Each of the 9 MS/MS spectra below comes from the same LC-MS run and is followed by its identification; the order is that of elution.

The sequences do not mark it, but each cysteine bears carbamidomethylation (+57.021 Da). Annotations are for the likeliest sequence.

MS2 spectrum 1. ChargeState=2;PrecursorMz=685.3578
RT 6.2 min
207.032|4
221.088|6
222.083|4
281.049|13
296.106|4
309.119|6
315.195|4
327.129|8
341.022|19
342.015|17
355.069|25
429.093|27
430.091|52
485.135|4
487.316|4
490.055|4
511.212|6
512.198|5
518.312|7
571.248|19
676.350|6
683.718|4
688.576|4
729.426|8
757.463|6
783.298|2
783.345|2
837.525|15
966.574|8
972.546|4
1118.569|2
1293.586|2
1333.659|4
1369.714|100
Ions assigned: b3-H2O (309.119) | b3 (327.129) | precursor-H2O^2 (676.350) | y7 (757.463) | y9 (972.546) | precursor (1369.714)
Candidate: [-17.0265]-QSQASQASLNKPK
Certainty: 0.90
Monoisotopic mass: 1368.6997 Da
Precursor error: +1.0 ppm

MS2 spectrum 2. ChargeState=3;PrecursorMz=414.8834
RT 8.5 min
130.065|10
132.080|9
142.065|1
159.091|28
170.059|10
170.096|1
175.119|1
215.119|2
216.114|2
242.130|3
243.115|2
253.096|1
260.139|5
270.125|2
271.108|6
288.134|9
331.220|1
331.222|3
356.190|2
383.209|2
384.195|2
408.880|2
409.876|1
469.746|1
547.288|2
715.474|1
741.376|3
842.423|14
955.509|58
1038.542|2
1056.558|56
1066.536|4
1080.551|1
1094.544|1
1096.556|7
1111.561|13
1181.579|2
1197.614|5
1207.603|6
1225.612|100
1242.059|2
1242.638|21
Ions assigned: imm. W (159.091) | y1 (175.119) | a2 (260.139) | b2-H2O (270.125) | b2 (288.134) | y2 (331.220) | b3-H2O (383.209) | precursor-H2O^3 (408.880) | y8-NH3^2 (469.746) | y6 (741.376) | y7 (842.423) | y8 (955.509) | y9-H2O (1038.542) | y9 (1056.558) | precursor (1242.638)
Candidate: WTLTGHSERR
Certainty: 0.99
Monoisotopic mass: 1241.6265 Da
Precursor error: +1.5 ppm

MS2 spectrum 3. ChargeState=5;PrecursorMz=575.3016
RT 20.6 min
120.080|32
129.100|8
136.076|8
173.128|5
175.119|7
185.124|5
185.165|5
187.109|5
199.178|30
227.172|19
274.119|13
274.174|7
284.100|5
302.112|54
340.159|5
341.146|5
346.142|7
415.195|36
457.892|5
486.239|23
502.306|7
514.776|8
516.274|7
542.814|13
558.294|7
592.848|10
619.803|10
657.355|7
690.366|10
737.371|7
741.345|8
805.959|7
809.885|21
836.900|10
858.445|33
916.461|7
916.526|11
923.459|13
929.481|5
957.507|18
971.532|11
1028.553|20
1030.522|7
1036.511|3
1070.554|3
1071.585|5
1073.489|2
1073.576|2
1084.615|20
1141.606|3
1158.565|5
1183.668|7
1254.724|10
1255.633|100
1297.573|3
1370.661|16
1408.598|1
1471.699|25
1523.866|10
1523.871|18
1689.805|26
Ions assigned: imm. F (120.080) | imm. Y (136.076) | y1 (175.119) | a2 (199.178) | b2 (227.172) | PQN internal (340.159) | DPQ internal (341.146) | y4 (502.306) | b11^2 (542.814) | y10-NH3^2 (619.803) | y13^2 (809.885) | y14-NH3^2 (836.900) | y7 (916.461) | b9 (916.526) | y8 (1030.522) | b11 (1084.615) | y9 (1158.565) | b12 (1183.668) | b13 (1254.724) | y10 (1255.633) | y11 (1370.661) | y12 (1471.699) | y14 (1689.805)
Candidate: LLGAEVHPVPAVAFTDPQNYNHQAKR
Certainty: 0.99
Monoisotopic mass: 2871.4780 Da
Precursor error: -2.2 ppm

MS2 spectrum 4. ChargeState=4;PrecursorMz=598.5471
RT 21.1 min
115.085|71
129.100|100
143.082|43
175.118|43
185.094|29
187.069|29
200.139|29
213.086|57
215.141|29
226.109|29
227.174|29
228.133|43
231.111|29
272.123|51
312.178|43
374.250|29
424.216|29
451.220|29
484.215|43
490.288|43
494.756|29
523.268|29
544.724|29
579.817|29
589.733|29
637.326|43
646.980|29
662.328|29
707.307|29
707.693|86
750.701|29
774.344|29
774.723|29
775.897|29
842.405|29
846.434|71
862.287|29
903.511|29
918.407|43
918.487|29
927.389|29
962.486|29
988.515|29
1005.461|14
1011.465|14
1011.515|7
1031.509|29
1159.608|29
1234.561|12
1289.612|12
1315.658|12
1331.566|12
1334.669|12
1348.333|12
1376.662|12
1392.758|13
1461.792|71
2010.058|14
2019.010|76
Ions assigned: a2 (115.085) | b2 (143.082) | y1 (175.118) | b3 (272.123) | y3 (374.250) | y9^2 (494.756) | y10^2 (523.268) | y11^2 (579.817) | y12^2 (637.326) | b8 (842.405) | y7 (846.434) | y9 (988.515) | b9 (1005.461) | y18 (2019.010)
Candidate: AAETPDEKYIDLGAADELDKAR
Certainty: 0.99
Monoisotopic mass: 2390.1601 Da
Precursor error: -0.4 ppm

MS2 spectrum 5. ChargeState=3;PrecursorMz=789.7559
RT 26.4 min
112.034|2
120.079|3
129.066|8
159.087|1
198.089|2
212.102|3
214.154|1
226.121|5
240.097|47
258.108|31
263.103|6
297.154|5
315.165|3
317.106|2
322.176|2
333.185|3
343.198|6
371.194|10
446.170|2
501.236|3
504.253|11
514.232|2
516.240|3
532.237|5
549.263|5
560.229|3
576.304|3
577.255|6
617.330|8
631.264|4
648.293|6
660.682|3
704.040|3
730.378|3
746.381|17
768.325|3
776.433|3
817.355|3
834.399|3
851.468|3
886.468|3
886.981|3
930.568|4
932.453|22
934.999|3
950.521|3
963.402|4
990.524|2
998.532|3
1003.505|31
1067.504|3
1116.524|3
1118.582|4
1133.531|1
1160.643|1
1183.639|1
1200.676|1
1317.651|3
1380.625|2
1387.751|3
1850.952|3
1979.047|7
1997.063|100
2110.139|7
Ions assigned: b2-H2O (240.097) | b2 (258.108) | PQA internal (297.154) | a3 (343.198) | b3 (371.194) | b8 (851.468) | y16^2 (886.468) | y8 (930.568) | y17^2 (950.521) | y18-NH3^2 (990.524) | y10 (1160.643) | y12 (1387.751) | y18-H2O (1979.047) | y18 (1997.063) | y19 (2110.139)
Candidate: [+42.0106]-SQIPQAALENLDDGSRKEILK
Certainty: 0.90
Monoisotopic mass: 2366.2442 Da
Precursor error: +0.7 ppm
Probable co-eluting peptide: FDSNLAWEIGNSAR (2+, m/z 790.38): b2 (263.103) | y3 (333.185) | y5 (504.253) | b6 (648.293) | y7 (746.381) | y8 (932.453) | b10 (1133.531) | y12 (1317.651)

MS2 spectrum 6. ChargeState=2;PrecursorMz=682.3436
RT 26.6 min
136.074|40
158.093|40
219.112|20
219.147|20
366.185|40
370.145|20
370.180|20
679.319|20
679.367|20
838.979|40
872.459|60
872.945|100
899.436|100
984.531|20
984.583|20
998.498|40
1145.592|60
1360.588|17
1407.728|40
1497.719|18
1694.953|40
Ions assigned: imm. Y (136.074) | y1-NH3 (158.093) | b2 (219.112) | b3 (366.185) | y7 (899.436) | y8 (998.498) | y9 (1145.592)
Candidate: AFFVGYNYNLR
Certainty: 0.90
Monoisotopic mass: 1362.6721 Da
Precursor error: +0.4 ppm

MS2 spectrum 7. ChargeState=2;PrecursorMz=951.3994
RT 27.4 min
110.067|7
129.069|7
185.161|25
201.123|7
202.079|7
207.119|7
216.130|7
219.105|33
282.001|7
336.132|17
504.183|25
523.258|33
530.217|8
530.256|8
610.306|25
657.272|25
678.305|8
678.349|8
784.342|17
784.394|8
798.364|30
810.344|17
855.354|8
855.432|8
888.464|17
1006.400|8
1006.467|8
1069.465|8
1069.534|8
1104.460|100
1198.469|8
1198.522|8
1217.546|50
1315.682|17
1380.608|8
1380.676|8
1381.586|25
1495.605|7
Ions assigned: b5-H2O (504.183) | y5 (523.258) | y6 (610.306) | b7 (798.364) | b8 (855.354) | y10 (1104.460) | y11 (1217.546) | y12 (1380.608) | y13 (1495.605)
Candidate: AFMGDYLGCNYSSGFGR
Certainty: 0.90
Monoisotopic mass: 1900.7873 Da
Precursor error: -1.6 ppm

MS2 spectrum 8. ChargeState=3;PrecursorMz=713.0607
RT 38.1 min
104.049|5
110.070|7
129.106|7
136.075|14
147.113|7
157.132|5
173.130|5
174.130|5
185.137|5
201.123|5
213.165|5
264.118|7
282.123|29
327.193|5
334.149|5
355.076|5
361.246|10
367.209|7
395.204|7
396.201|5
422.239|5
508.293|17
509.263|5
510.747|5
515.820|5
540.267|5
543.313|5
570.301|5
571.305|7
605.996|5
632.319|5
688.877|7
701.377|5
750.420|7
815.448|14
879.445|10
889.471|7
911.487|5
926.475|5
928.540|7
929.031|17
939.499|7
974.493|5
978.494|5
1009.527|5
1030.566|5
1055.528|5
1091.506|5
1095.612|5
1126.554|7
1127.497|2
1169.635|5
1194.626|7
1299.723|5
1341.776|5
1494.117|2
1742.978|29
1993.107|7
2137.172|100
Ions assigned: imm. H (110.070) | y1 (147.113) | b3 (282.123) | y3 (361.246) | a4 (367.209) | b4 (395.204) | b5 (508.293) | DRLW internal (571.305) | b12^2 (688.877) | b7 (750.420) | y13^2 (815.448) | b8 (879.445) | y15^2 (928.540) | b16^2 (939.499) | y14 (1742.978) | y16 (1993.107) | precursor (2137.172)
Candidate: SGHIILEELDRLWVDTIK
Certainty: 0.99
Monoisotopic mass: 2136.1579 Da
Precursor error: +1.1 ppm

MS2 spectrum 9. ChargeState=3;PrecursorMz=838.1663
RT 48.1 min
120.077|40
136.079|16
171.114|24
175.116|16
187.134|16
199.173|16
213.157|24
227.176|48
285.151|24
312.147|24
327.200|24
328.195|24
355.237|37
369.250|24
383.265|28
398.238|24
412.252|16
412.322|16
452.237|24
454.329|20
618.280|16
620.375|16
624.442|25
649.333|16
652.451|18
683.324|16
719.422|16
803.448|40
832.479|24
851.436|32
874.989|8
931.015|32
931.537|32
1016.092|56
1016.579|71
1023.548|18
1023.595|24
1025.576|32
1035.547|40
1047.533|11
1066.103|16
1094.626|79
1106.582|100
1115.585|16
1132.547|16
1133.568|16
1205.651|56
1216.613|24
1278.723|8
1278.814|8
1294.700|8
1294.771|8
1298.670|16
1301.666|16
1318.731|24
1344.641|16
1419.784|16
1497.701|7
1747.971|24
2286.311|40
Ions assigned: imm. Y (136.079) | b2 (227.176) | GVGI internal (327.200) | GILA internal (355.237) | LVGV internal (369.250) | b4 (383.265) | a7 (624.442) | b7 (652.451) | precursor-NH3^3 (832.479) | y7 (851.436) | y18^2 (931.015) | y20^2 (1016.092) | y9 (1035.547) | y10 (1106.582) | y11 (1205.651) | y12 (1318.731) | y13 (1419.784) | y17 (1747.971) | y23 (2286.311)
Candidate: LLVGVGILAIGSTIVAALYNKDSPK
Certainty: 0.90
Monoisotopic mass: 2511.4676 Da
Precursor error: +3.8 ppm

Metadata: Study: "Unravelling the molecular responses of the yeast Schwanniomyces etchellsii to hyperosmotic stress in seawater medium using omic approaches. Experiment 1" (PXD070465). For digestion, trypsin was used. The data come from TripleTOF 6600+.